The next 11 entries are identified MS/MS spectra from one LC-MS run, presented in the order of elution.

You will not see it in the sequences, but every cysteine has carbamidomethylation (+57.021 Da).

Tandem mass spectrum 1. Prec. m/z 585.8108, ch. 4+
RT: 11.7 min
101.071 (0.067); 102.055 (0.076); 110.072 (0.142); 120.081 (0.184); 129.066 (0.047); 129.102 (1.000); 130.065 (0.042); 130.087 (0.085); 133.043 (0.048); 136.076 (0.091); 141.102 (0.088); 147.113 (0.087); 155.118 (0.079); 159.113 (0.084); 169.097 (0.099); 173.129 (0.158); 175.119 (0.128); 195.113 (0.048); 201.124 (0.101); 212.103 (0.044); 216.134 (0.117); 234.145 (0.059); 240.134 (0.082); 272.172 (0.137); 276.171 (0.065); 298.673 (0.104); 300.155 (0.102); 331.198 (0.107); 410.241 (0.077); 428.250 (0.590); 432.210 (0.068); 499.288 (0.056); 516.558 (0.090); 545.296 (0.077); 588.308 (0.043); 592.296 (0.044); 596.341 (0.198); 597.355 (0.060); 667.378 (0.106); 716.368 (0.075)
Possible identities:
#1 LSSKEPNQKDDGVFKAPAPPSK (0.90)
Theoretical neutral mass: 2339.2121 Da; Precursor error: +0.8 ppm; Protein match: Wings apart-like protein homolog (WAPL, Q7Z5K2); Measured neutral mass: 2339.214 Da
Assignments: 147.113 y1; 234.145 y2; 331.198 y3; 428.250 y4; 499.288 y5; 596.341 y6; 298.673 y6++; 667.378 y7; 201.124 b2; 545.296 b5; 129.102 y1-H2O; 130.087 y1-NH3; 216.134 y2-H2O; 410.241 y4-H2O; 173.129 a2; 141.102 internal-AP-CO; 169.097 internal-AP; 195.113 internal-PP; 212.103 internal-PN; 240.134 internal-APA; 276.171 internal-FK; 432.210 internal-SSKE; 101.071 Q immonium; 102.055 E immonium; 120.081 F immonium

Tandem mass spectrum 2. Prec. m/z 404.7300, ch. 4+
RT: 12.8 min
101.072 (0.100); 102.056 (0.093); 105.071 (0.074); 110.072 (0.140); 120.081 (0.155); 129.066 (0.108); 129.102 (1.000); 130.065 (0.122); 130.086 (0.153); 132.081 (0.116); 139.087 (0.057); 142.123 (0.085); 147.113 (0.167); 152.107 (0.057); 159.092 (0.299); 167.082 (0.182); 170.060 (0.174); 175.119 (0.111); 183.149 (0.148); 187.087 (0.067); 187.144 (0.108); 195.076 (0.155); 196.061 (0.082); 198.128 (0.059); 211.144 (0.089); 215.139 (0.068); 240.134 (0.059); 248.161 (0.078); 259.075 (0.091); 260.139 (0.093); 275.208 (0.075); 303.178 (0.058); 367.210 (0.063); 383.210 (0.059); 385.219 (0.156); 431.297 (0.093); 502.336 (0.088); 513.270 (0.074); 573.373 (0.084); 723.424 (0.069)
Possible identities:
#1 EM(ox)PLLKSEVAAGVKK (0.90)
Theoretical neutral mass: 1614.9015 Da; Precursor error: -6.5 ppm; Protein match: Exosome complex component 10 (EXOSC10, Q01780); Measured neutral mass: 1614.891 Da
Assignments: 147.113 y1; 275.208 y2; 431.297 y4; 502.336 y5; 573.373 y6; 129.102 y1-H2O; 130.086 y1-NH3; 259.075 b2-H2O; 513.270 b9-H2O++; 102.056 a1

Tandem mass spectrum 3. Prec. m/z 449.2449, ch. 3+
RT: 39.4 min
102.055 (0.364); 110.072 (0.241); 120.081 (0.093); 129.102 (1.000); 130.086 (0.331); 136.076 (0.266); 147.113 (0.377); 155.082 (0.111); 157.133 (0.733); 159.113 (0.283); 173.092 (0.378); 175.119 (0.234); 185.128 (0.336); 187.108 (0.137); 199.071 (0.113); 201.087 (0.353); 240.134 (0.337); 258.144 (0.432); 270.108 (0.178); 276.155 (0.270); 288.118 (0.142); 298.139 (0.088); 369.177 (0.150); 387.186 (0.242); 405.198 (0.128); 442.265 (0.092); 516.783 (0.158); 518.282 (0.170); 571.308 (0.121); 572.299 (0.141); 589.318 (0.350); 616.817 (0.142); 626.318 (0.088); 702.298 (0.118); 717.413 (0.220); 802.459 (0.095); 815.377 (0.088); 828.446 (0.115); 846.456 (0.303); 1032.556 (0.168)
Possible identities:
#1 LAESVEKAIEEK (0.99)
Theoretical neutral mass: 1344.7137 Da; Precursor error: -0.6 ppm; Protein match: FACT complex subunit SPT16 (SUPT16H, Q9Y5B9); Measured neutral mass: 1344.713 Da
Assignments: 147.113 y1; 276.155 y2; 405.198 y3; 518.282 y4; 589.318 y5; 717.413 y6; 846.456 y7; 1032.556 y9; 516.783 y9++; 616.817 y11++; 185.128 b2; 828.446 b8; 129.102 y1-H2O; 130.086 y1-NH3; 258.144 y2-H2O; 387.186 y3-H2O; 571.308 y5-H2O; 157.133 a2; 159.113 internal-SV-CO; 173.092 internal-AE-CO; 187.108 internal-SV; 201.087 internal-AE; 270.108 internal-AES-H2O; 288.118 internal-AES; 442.265 internal-EKAI; 102.055 E immonium

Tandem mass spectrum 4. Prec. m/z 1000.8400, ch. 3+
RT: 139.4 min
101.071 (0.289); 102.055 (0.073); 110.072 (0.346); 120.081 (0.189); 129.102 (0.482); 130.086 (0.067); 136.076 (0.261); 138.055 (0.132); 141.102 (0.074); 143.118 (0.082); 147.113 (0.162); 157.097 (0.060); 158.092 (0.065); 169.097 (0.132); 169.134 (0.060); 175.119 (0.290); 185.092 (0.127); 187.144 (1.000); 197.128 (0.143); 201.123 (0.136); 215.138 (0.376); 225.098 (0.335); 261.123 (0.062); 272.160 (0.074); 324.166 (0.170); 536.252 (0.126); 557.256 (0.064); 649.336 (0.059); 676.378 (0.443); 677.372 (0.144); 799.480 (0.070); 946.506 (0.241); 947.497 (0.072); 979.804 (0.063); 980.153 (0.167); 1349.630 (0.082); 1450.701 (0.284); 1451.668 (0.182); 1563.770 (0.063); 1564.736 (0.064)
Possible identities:
#1 TLGSTDTILIGNNHITGSGSN(deam)GNVPYLQR (0.85)
Theoretical neutral mass: 2999.4948 Da; Precursor error: +1.1 ppm; Protein match: Lysine-specific demethylase 6A (KDM6A, O15550); Measured neutral mass: 2999.498 Da
Assignments: 175.119 y1; 676.378 y5; 946.506 y8; 1349.630 y13; 1450.701 y14; 1563.770 y15; 215.138 b2; 272.160 b3; 158.092 y1-NH3; 197.128 b2-H2O; 557.256 b6-H2O; 187.144 a2; 261.123 internal-PY; 101.071 Q immonium; 110.072 H immonium; 136.076 Y immonium

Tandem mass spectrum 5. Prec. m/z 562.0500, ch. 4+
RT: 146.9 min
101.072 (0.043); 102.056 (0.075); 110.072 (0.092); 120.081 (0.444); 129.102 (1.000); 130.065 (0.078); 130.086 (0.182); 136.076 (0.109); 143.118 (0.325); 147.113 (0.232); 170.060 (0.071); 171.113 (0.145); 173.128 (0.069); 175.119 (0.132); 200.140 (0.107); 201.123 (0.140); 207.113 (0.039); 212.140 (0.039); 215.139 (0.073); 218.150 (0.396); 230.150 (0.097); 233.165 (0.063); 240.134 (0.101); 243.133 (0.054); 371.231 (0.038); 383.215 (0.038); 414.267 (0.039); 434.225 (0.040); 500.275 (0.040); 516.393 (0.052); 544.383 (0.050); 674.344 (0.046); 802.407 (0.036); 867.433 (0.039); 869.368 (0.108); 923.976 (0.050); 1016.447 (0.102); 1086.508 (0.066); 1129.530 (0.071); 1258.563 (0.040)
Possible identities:
#1 VATKIEKELFSFFRDTDAK (0.90)
Theoretical neutral mass: 2244.1790 Da; Precursor error: -3.6 ppm; Protein match: PHD finger protein 3 (PHF3, Q92576); Measured neutral mass: 2244.171 Da
Assignments: 147.113 y1; 218.150 y2; 434.225 y4; 802.407 y13++; 171.113 b2; 129.102 y1-H2O; 130.086 y1-NH3; 200.140 y2-H2O; 201.123 y2-NH3; 143.118 a2; 212.140 internal-TK-H2O; 215.139 internal-IE-CO; 230.150 internal-TK; 243.133 internal-IE; 371.231 internal-KIE; 414.267 internal-ATKI; 500.275 internal-IEKE; 102.056 E immonium; 120.081 F immonium

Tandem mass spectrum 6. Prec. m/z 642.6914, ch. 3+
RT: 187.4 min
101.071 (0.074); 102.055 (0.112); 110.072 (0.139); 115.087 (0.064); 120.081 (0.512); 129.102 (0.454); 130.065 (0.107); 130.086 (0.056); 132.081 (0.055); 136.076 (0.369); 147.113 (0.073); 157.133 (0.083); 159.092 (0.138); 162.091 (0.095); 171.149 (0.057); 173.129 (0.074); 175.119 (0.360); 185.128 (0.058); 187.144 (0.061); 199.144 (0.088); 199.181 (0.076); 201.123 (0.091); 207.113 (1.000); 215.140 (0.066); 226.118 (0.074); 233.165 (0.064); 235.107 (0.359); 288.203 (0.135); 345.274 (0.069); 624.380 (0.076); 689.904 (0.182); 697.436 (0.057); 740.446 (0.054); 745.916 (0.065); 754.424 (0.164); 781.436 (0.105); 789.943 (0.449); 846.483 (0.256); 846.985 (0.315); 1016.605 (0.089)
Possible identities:
#1 SFIAEMTIYIKQLGRR (0.90)
Theoretical neutral mass: 1925.0557 Da; Precursor error: -1.7 ppm; Protein match: ATP-dependent RNA helicase A (DHX9, Q08211); Measured neutral mass: 1925.052 Da
Assignments: 175.119 y1; 624.380 y10++; 689.904 y11++; 754.424 y12++; 789.943 y13++; 846.483 y14++; 235.107 b2; 740.446 y6-NH3; 1016.605 y8-NH3; 745.916 y12-NH3++; 781.436 y13-NH3++; 207.113 a2; 157.133 internal-IA-CO; 185.128 internal-IA; 187.144 internal-TI-CO; 215.140 internal-TI; 101.071 Q immonium; 102.055 E immonium; 120.081 F immonium; 136.076 Y immonium; 846.985 y14++ M+1

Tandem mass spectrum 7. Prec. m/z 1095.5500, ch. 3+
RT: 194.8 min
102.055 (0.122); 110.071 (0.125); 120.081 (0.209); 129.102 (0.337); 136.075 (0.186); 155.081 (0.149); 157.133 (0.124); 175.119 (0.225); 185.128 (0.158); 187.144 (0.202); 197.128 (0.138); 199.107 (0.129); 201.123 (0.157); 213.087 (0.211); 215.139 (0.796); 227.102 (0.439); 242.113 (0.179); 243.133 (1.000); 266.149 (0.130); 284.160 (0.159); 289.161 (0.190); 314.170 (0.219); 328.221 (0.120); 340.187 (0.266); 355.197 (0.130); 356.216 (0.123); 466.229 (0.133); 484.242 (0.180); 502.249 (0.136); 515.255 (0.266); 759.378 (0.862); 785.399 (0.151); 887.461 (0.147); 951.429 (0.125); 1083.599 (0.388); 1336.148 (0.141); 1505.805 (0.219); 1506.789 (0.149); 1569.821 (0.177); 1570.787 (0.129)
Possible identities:
#1 LEISTAPEIINCCLTPEM(ox)LPVKPFPENR (0.90)
Theoretical neutral mass: 3283.6291 Da; Precursor error: -0.3 ppm; Protein match: Dedicator of cytokinesis protein 8 (DOCK8, Q8NF50); Measured neutral mass: 3283.628 Da
Assignments: 175.119 y1; 289.161 y2; 515.255 y4; 759.378 y6; 887.461 y7; 1083.599 y9; 1569.821 y13; 785.399 y13++; 243.133 b2; 356.216 b3; 1505.805 y13-CH4SO; 215.139 a2; 328.221 a3; 197.128 internal-PV; 199.107 internal-TP; 201.123 internal-IS; 227.102 internal-PE; 340.187 internal-PEI; 102.055 E immonium; 120.081 F immonium

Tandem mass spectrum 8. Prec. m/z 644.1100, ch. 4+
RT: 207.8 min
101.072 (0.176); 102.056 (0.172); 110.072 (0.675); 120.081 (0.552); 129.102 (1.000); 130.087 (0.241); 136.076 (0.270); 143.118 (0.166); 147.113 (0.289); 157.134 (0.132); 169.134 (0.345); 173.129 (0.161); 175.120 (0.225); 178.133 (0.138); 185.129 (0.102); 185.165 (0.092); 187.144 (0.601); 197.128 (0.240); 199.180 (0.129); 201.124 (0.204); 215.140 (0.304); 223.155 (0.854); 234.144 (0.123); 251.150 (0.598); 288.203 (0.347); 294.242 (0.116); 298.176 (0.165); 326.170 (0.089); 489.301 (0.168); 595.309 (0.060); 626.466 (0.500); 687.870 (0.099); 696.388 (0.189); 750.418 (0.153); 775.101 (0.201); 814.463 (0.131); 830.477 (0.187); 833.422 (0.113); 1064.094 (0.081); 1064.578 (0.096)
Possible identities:
#1 HLPVEEQLKLLLERLDEVNASK (0.90)
Theoretical neutral mass: 2572.4225 Da; Precursor error: -4.5 ppm; Protein match: Peregrin (BRPF1, P55201); Measured neutral mass: 2572.411 Da
Assignments: 147.113 y1; 234.144 y2; 750.418 y13++; 814.463 y14++; 1064.094 y18++; 775.101 y20+++; 251.150 b2; 833.422 b7; 129.102 y1-H2O; 130.087 y1-NH3; 223.155 a2; 326.170 internal-PVE; 101.072 Q immonium; 102.056 E immonium; 110.072 H immonium

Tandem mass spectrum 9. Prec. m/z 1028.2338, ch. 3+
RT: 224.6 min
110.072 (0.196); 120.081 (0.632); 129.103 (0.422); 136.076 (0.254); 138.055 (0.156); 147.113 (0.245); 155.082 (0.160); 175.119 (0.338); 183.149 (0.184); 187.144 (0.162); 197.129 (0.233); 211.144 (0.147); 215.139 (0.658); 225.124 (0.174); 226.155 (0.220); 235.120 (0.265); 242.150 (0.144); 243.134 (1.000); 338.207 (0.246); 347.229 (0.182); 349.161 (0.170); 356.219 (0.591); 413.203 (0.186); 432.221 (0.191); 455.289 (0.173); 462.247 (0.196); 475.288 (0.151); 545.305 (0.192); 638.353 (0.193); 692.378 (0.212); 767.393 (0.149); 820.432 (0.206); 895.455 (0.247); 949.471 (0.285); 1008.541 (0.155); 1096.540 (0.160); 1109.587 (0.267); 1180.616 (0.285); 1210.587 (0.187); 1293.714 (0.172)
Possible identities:
#1 ELIVFPHNLKPLSDSVIATIQEYQSLK (0.99)
Theoretical neutral mass: 3081.6750 Da; Precursor error: +1.5 ppm; Protein match: Nesprin-3 (SYNE3, Q6ZMZ3); Measured neutral mass: 3081.680 Da
Assignments: 147.113 y1; 347.229 y3; 475.288 y4; 638.353 y5; 767.393 y6; 895.455 y7; 1008.541 y8; 1109.587 y9; 1180.616 y10; 1293.714 y11; 243.134 b2; 356.219 b3; 455.289 b4; 129.103 y1-H2O; 225.124 b2-H2O; 338.207 b3-H2O; 215.139 a2; 183.149 internal-PL-CO; 211.144 internal-PL; 226.155 internal-KP; 235.120 internal-PH; 242.150 internal-IQ; 349.161 internal-PHN; 413.203 internal-PLSD; 462.247 internal-PHNL; 110.072 H immonium; 120.081 F immonium; 136.076 Y immonium

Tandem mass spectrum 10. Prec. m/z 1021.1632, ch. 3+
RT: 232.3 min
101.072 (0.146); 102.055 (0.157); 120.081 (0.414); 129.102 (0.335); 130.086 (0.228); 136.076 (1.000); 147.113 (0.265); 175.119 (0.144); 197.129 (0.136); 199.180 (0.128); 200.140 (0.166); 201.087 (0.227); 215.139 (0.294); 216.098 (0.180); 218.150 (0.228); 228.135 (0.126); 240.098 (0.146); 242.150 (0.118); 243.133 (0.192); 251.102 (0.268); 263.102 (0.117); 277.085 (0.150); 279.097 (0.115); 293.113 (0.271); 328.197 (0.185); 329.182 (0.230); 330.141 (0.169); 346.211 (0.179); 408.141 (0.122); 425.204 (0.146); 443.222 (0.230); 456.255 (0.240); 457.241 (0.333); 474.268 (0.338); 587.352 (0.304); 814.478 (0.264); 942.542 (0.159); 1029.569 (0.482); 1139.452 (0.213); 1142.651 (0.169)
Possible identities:
#1 ELAEQYEM(ox)EIFDYELLSQNLIQQAK (0.99)
Theoretical neutral mass: 3060.4638 Da; Precursor error: +1.3 ppm; Protein match: Dedicator of cytokinesis protein 2 (DOCK2, Q92608); Measured neutral mass: 3060.468 Da
Assignments: 147.113 y1; 218.150 y2; 346.211 y3; 474.268 y4; 587.352 y5; 814.478 y7; 942.542 y8; 1029.569 y9; 1142.651 y10; 243.133 b2; 1139.452 b9; 129.102 y1-H2O; 130.086 y1-NH3; 200.140 y2-H2O; 328.197 y3-H2O; 329.182 y3-NH3; 456.255 y4-H2O; 457.241 y4-NH3; 425.204 b4-H2O; 102.055 a1; 215.139 a2; 201.087 internal-AE; 216.098 internal-SQ; 228.135 internal-NL; 242.150 internal-IQ; 251.102 internal-DY-CO; 263.102 internal-FD; 277.085 internal-EM(ox); 279.097 internal-DY; 293.113 internal-YE; 330.141 internal-SQN; 408.141 internal-DYE; 443.222 internal-LSQN; 101.072 Q immonium; 120.081 F immonium; 136.076 Y immonium

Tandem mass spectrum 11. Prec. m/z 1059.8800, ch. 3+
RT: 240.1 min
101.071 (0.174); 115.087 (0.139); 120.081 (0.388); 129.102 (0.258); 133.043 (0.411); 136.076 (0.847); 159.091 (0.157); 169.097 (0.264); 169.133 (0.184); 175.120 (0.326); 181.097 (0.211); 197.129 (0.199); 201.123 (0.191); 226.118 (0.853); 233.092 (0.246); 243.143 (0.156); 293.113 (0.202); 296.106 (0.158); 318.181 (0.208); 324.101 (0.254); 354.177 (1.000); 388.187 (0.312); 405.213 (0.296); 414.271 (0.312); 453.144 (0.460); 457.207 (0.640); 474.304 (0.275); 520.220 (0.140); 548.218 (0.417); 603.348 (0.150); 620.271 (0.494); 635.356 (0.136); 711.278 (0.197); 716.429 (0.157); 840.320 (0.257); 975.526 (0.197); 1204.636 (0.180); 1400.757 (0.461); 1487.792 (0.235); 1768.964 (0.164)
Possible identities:
#1 QLYCYEVVPQQPALSPVTQCVLESVLR isolated at M+1 (0.90)
Theoretical neutral mass: 3175.6046 Da; Protein match: Coronin-7 (CORO7, P57737); Measured neutral mass: 3176.618 Da (M+1 peak)
Assignments: 175.120 y1; 474.304 y4; 603.348 y5; 716.429 y6; 975.526 y8; 1204.636 y10; 1400.757 y12; 1487.792 y13; 1768.964 y16; 405.213 b3; 388.187 b3-NH3; 548.218 b4-NH3; 711.278 b5-NH3; 840.320 b6-NH3; 101.071 a1; 354.177 internal-PQQ; 453.144 internal-CYE; 635.356 internal-PQQPAL; 133.043 C(cam) immonium; 136.076 Y immonium

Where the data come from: This one is from Homo sapiens. Recorded for this sample: material: peripheral blood mononuclear cells; treatment: inflammatory stimulation plus dexamethasone; extract: nuclear proteins; method: Q Exactive LC-MS/MS. Cleaved with trypsin. Fragmentation by HCD.